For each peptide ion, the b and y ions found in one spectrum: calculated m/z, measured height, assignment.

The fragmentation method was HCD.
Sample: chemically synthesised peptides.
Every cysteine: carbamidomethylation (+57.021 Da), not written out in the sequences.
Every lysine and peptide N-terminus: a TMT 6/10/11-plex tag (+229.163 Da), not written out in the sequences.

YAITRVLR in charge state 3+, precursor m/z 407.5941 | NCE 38
Masse 175.12 Int. 52.0 <y1>
Masse 272.19 Int. 2.0 <y4^2>
Masse 288.20 Int. 18.0 <y2>
Masse 322.71 Int. 3.0 <y5^2>
Masse 379.26 Int. 4.0 <y6^2>
Masse 387.27 Int. 31.0 <y3>
Masse 393.23 Int. 50.0 <b1>
Masse 414.77 Int. 20.0 <y7^2>
Masse 417.76 Int. 31.0 <b5^2>
Masse 464.27 Int. 100.0 <b2>
Masse 467.29 Int. 6.0 <b6^2>
Masse 523.83 Int. 7.0 <b7^2>
Masse 577.35 Int. 25.0 <b3>
Masse 644.42 Int. 3.0 <y5>
Masse 678.40 Int. 7.0 <b4>
Masse 757.50 Int. 2.0 <y6>
Masse 828.54 Int. 4.0 <y7>

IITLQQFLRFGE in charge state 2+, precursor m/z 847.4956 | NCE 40
Masse 148.06 Int. 5.0 <y1>
Masse 205.08 Int. 4.0 <y2>
Masse 343.25 Int. 100.0 <b1>
Masse 352.15 Int. 5.0 <y3>
Masse 456.34 Int. 44.0 <b2>
Masse 508.25 Int. 13.0 <y4>
Masse 557.39 Int. 51.0 <b3>
Masse 621.34 Int. 10.0 <y5>
Masse 670.47 Int. 33.0 <b4>
Masse 671.92 Int. 7.0 <b9^2>
Masse 768.40 Int. 9.0 <y6>
Masse 798.53 Int. 34.0 <b5>
Masse 896.46 Int. 9.0 <y7>
Masse 926.59 Int. 22.0 <b6>
Masse 1024.52 Int. 12.0 <y8>
Masse 1073.66 Int. 9.0 <b7>
Masse 1137.61 Int. 13.0 <y9>
Masse 1186.74 Int. 4.0 <b8>
Masse 1238.65 Int. 27.0 <y10>
Masse 1351.74 Int. 34.0 <y11>

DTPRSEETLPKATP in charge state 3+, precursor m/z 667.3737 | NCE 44
Masse 116.07 Int. 70.0 <y1>
Masse 217.12 Int. 17.0 <y2>
Masse 345.20 Int. 100.0 <b1>
Masse 350.20 Int. 38.0 <b4^2>
Masse 393.72 Int. 4.0 <b5^2>
Masse 446.24 Int. 78.0 <b2>
Masse 458.24 Int. 19.0 <b6^2>
Masse 522.76 Int. 38.0 <b7^2>
Masse 573.29 Int. 43.0 <b8^2>
Masse 629.83 Int. 30.0 <b9^2>
Masse 645.41 Int. 25.0 <y4>
Masse 678.35 Int. 12.0 <b10^2>
Masse 699.40 Int. 5.0 <b4>
Masse 742.47 Int. 50.0 <y5>
Masse 777.94 Int. 6.0 <y12^2>
Masse 828.46 Int. 9.0 <y13^2>
Masse 915.47 Int. 7.0 <b6>
Masse 1044.52 Int. 10.0 <b7>
Masse 1145.56 Int. 16.0 <b8>
Masse 1258.65 Int. 15.0 <b9>

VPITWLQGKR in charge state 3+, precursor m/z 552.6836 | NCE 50
Masse 175.12 Int. 30.0 <y1>
Masse 329.24 Int. 100.0 <b1>
Masse 359.23 Int. 1.0 <y4^2>
Masse 415.77 Int. 1.0 <y5^2>
Masse 426.29 Int. 11.0 <b2>
Masse 508.81 Int. 2.0 <y6^2>
Masse 539.38 Int. 20.0 <b3>
Masse 559.34 Int. 4.0 <y7^2>
Masse 589.40 Int. 5.0 <y3>
Masse 615.88 Int. 2.0 <y8^2>
Masse 640.42 Int. 20.0 <b4>
Masse 664.41 Int. 5.0 <y9^2>
Masse 717.46 Int. 6.0 <y4>
Masse 826.50 Int. 2.0 <b5>
Masse 830.54 Int. 8.0 <y5>
Masse 1016.62 Int. 6.0 <y6>
Masse 1117.67 Int. 9.0 <y7>
Masse 1230.75 Int. 3.0 <y8>
Masse 1327.80 Int. 3.0 <y9>

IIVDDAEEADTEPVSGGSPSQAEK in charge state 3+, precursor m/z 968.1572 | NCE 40
Masse 343.25 Int. 46.0 <b1>
Masse 376.28 Int. 54.0 <y1>
Masse 396.23 Int. 2.0 <y5^2>
Masse 444.75 Int. 10.0 <y6^2>
Masse 456.34 Int. 52.0 <b2>
Masse 505.32 Int. 32.0 <y2>
Masse 555.41 Int. 33.0 <b3>
Masse 576.36 Int. 40.0 <y3>
Masse 670.43 Int. 34.0 <b4>
Masse 704.41 Int. 14.0 <y4>
Masse 785.46 Int. 100.0 <b5>
Masse 791.45 Int. 19.0 <y5>
Masse 856.50 Int. 64.0 <b6>
Masse 888.50 Int. 59.0 <y6>
Masse 975.53 Int. 7.0 <y7>
Masse 985.54 Int. 58.0 <b7>
Masse 1032.55 Int. 10.0 <y8>
Masse 1089.57 Int. 15.0 <y9>
Masse 1114.58 Int. 31.0 <b8>
Masse 1176.61 Int. 23.0 <y10>
Masse 1185.62 Int. 10.0 <b9>
Masse 1275.67 Int. 3.0 <y11>
Masse 1300.65 Int. 18.0 <b10>
Masse 1372.73 Int. 18.0 <y12>
Masse 1401.69 Int. 5.0 <b11>
Masse 1530.74 Int. 6.0 <b12>

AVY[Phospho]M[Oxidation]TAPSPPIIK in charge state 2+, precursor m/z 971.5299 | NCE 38
Masse 301.21 Int. 55.0 <b1>
Masse 376.28 Int. 79.0 <y1>
Masse 400.28 Int. 45.0 <b2>
Masse 489.36 Int. 41.0 <y2>
Masse 602.44 Int. 5.0 <y3>
Masse 643.31 Int. 25.0 <b3>
Masse 699.50 Int. 19.0 <y4>
Masse 790.34 Int. 5.0 <b4>
Masse 796.55 Int. 100.0 <y5>
Masse 883.58 Int. 9.0 <y6>
Masse 891.39 Int. 6.0 <b5>
Masse 962.43 Int. 11.0 <b6>
Masse 980.63 Int. 46.0 <y7>
Masse 1051.67 Int. 16.0 <y8>
Masse 1146.51 Int. 3.0 <b8>
Masse 1152.72 Int. 5.0 <y9>

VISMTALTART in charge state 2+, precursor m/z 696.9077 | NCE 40
Masse 120.07 Int. 2.0 <y1>
Masse 276.17 Int. 8.0 <y2>
Masse 329.24 Int. 100.0 <b1>
Masse 347.20 Int. 10.0 <y3>
Masse 442.32 Int. 36.0 <b2>
Masse 448.25 Int. 7.0 <y4>
Masse 476.25 Int. 3.0 <y9^2>
Masse 529.35 Int. 29.0 <b3>
Masse 561.34 Int. 5.0 <y5>
Masse 632.37 Int. 12.0 <y6>
Masse 637.38 Int. 11.0 <b10^2>
Masse 660.40 Int. 21.0 <b4>
Masse 733.42 Int. 9.0 <y7>
Masse 761.44 Int. 33.0 <b5>
Masse 832.48 Int. 45.0 <b6>
Masse 864.46 Int. 8.0 <y8>
Masse 945.56 Int. 14.0 <b7>
Masse 951.49 Int. 22.0 <y9>
Masse 1046.61 Int. 6.0 <b8>
Masse 1064.58 Int. 30.0 <y10>
Masse 1117.65 Int. 4.0 <b9>

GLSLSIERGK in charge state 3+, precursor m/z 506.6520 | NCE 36
Masse 287.19 Int. 16.0 <b1>
Masse 295.20 Int. 60.0 <y3^2>
Masse 359.72 Int. 8.0 <y4^2>
Masse 376.28 Int. 24.0 <y1>
Masse 400.28 Int. 16.0 <b2>
Masse 416.27 Int. 4.0 <y5^2>
Masse 433.30 Int. 100.0 <y2>
Masse 459.78 Int. 4.0 <y6^2>
Masse 487.31 Int. 48.0 <b3>
Masse 516.32 Int. 8.0 <y7^2>
Masse 543.33 Int. 24.0 <b8^2>
Masse 559.84 Int. 20.0 <y8^2>
Masse 571.84 Int. 8.0 <b9^2>
Masse 589.40 Int. 4.0 <y3>
Masse 600.39 Int. 48.0 <b4>
Masse 616.38 Int. 16.0 <y9^2>
Masse 687.42 Int. 100.0 <b5>
Masse 800.51 Int. 20.0 <b6>
Masse 918.56 Int. 8.0 <y6>
Masse 929.55 Int. 24.0 <b7>

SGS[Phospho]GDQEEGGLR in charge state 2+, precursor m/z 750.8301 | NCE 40
Masse 175.12 Int. 97.0 <y1>
Masse 288.20 Int. 7.0 <y2>
Masse 317.20 Int. 35.0 <b1>
Masse 345.22 Int. 7.0 <y3>
Masse 374.22 Int. 20.0 <b2>
Masse 402.25 Int. 100.0 <y4>
Masse 531.29 Int. 48.0 <y5>
Masse 660.33 Int. 13.0 <y6>
Masse 713.27 Int. 11.0 <b5>
Masse 788.39 Int. 95.0 <y7>
Masse 841.33 Int. 6.0 <b6>
Masse 903.42 Int. 5.0 <y8>
Masse 960.44 Int. 24.0 <y9>
Masse 970.37 Int. 2.0 <b7>

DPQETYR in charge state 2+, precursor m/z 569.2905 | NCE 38
Masse 175.12 Int. 23.0 <y1>
Masse 338.18 Int. 4.0 <y2>
Masse 345.20 Int. 77.0 <b1>
Masse 397.20 Int. 3.0 <y6^2>
Masse 439.23 Int. 14.0 <y3>
Masse 442.25 Int. 2.0 <b2>
Masse 568.27 Int. 3.0 <y4>
Masse 570.31 Int. 11.0 <b3>
Masse 696.33 Int. 2.0 <y5>
Masse 699.35 Int. 17.0 <b4>
Masse 793.38 Int. 100.0 <y6>
Masse 800.40 Int. 13.0 <b5>
Masse 963.46 Int. 3.0 <b6>

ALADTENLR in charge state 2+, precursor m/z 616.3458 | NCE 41
Masse 175.12 Int. 81.0 <y1>
Masse 288.20 Int. 14.0 <y2>
Masse 301.21 Int. 60.0 <b1>
Masse 402.25 Int. 34.0 <y3>
Masse 414.29 Int. 38.0 <b2>
Masse 485.33 Int. 30.0 <b3>
Masse 531.29 Int. 7.0 <y4>
Masse 600.36 Int. 91.0 <b4>
Masse 632.34 Int. 100.0 <y5>
Masse 701.40 Int. 28.0 <b5>
Masse 747.36 Int. 9.0 <y6>
Masse 818.40 Int. 14.0 <y7>
Masse 830.45 Int. 31.0 <b6>
Masse 931.48 Int. 16.0 <y8>
Masse 944.49 Int. 21.0 <b7>

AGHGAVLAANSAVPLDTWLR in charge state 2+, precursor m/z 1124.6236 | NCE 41
Masse 175.12 Int. 37.0 <y1>
Masse 288.20 Int. 6.0 <y2>
Masse 301.21 Int. 27.0 <b1>
Masse 358.23 Int. 36.0 <b2>
Masse 474.28 Int. 8.0 <y3>
Masse 495.29 Int. 33.0 <b3>
Masse 546.31 Int. 4.0 <b10^2>
Masse 552.31 Int. 45.0 <b4>
Masse 575.33 Int. 100.0 <y4>
Masse 589.83 Int. 4.0 <b11^2>
Masse 623.35 Int. 58.0 <b5>
Masse 690.36 Int. 4.0 <y5>
Masse 722.41 Int. 37.0 <b6>
Masse 723.41 Int. 8.0 <b14^2>
Masse 803.44 Int. 3.0 <y6>
Masse 835.50 Int. 23.0 <b7>
Masse 900.49 Int. 20.0 <y7>
Masse 906.54 Int. 13.0 <b8>
Masse 977.57 Int. 5.0 <b9>
Masse 999.56 Int. 3.0 <y8>
Masse 1070.60 Int. 4.0 <y9>
Masse 1091.62 Int. 5.0 <b10>
Masse 1157.63 Int. 4.0 <y10>
Masse 1178.65 Int. 4.0 <b11>
Masse 1249.69 Int. 4.0 <b12>
Masse 1271.67 Int. 3.0 <y11>
Masse 1342.71 Int. 3.0 <y12>
Masse 1348.75 Int. 2.0 <b13>
Masse 1413.75 Int. 5.0 <y13>
Masse 1526.83 Int. 3.0 <y14>